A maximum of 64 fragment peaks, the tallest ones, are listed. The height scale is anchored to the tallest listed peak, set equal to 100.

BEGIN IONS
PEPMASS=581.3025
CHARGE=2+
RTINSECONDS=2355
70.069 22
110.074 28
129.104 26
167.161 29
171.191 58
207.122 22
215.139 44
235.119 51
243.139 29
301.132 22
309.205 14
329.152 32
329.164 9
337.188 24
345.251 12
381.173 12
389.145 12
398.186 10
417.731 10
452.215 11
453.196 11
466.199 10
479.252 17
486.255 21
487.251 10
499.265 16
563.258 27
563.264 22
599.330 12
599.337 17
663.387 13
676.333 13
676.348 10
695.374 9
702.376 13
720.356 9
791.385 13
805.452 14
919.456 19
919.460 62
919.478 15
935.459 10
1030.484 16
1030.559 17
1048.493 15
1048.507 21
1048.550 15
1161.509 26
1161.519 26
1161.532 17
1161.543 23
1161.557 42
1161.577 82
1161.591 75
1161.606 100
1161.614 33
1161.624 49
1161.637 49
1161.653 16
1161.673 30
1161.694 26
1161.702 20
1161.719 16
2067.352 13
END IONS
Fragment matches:
y_2 +YF: 329.152
y_4 +PH: 563.264
y_5 +L: 676.348
y_6 +D: 791.385
y_7 +K: 919.460
y_8 +E: 1048.507
b_4: 486.255
b_5 +L: 599.337
y_8-H2O: 1030.484
b_4-NH3^2+: 235.119
a_2: 215.139
parent: 1161.591
internal PHY: 398.186
imm. H: 110.074
Call: IEKDLPHYF
Confidence in the match: high, 99%
PTMs: none
Bonds covered: 6 of 8
Source protein: Phospholipid hydroperoxide glutathione peroxidase GPX4 (GPX4, P36969)
Organism: Homo sapiens
Stretches of unproven order: P6-H7, Y8-F9

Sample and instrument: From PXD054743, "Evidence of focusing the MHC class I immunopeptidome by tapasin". Biological source: Homo sapiens. Non-denaturing cell lysis, MHC class I immunoaffinity purification with pan-HLA class I antibody W6/32, acid elution of peptides, fractionation into 9 peptide pools per line; DDA on a SCIEX TripleTOF 5600+. Sample conditions: strain: LCL 721.220; material: B-lymphoblast cell line; genotype: HLA-B*44:02 with tapasin; extract: MHC class I immunoaffinity purified peptides, acid eluted; fraction: 8. Protease digestion: not performed. Instrument = TripleTOF 5600.